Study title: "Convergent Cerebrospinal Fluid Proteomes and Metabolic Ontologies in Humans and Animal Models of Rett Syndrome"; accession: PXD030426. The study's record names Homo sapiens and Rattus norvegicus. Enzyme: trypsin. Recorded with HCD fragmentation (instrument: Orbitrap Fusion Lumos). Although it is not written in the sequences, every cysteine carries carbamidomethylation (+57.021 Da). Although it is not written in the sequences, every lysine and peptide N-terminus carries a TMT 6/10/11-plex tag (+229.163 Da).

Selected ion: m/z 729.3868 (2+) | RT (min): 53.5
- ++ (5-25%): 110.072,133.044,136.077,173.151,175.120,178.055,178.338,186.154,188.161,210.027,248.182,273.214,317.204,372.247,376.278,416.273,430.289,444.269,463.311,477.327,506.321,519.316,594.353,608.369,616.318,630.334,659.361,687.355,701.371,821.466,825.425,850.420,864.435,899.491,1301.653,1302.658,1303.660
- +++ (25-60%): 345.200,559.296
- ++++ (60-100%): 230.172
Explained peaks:
376.278: y1 +K
477.327: y2 +T
608.369: y3 +M
899.491: y6 +GAY
345.200: b1 +D
444.269: b2 +V
559.296: b3 +D
616.318: b4 +G
687.355: b5 +A
850.420: b6 +Y
317.204: a1
416.273: a2
659.361: a5
136.077: immonium Y
230.172: tag ion
Sequences that fit:
* DVDGAYMTK (moderate, 65%)
* DVDAAYMSK (very weak, 25%)
More than one sequence is compatible with the scan.
Measured neutral mass: 1456.759 Da